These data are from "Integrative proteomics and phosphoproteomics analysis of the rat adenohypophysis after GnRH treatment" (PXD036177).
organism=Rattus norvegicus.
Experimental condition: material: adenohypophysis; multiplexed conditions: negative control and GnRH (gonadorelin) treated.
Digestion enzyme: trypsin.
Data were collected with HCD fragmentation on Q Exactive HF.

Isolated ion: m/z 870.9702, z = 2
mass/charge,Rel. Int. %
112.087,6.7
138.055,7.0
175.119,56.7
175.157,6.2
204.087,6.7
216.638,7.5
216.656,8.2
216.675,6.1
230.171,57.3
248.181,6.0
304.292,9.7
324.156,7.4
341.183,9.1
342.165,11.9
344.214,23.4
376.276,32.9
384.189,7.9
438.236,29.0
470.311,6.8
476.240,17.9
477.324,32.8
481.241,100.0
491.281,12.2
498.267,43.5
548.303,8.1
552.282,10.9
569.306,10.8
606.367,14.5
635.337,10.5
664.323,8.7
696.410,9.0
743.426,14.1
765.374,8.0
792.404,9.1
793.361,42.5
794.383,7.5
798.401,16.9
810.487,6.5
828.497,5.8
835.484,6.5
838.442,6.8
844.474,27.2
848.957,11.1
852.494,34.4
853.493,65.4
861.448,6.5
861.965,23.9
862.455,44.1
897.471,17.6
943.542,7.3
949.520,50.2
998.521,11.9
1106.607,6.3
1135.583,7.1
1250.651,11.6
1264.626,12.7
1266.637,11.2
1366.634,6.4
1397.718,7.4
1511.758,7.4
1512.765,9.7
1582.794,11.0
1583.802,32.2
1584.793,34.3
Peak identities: 230.171 = whole tag, 344.214 = b1+, 376.276 = y1+, 477.324 = y2+, 491.281 = b2+, 548.303 = b3+, 606.367 = y3+, 635.337 = b4+, 743.426 = y4+, 798.401 = b5+, 844.474 = y5+, 861.965 = precursor-H2O++, 862.455 = precursor-NH3++, 897.471 = b6+, 943.542 = y6+, 998.521 = b7+, 1106.607 = y7+, 1135.583 = b8+, 1250.651 = y9+, 1264.626 = b9+, 1397.718 = y10+
Interpretation: (+229.16)-NFGSYVTHETK(+229.16), 99%
Modifications: a TMT 6/10/11-plex tag on the N-terminus and a TMT 6/10/11-plex tag on K11 | Chemical formula: C73[13C]8H123N17[15N]2O23 | Calculated mass: 1739.9248 Da | Cleavages seen: 10 of 10 | Residues the ladder does not order: none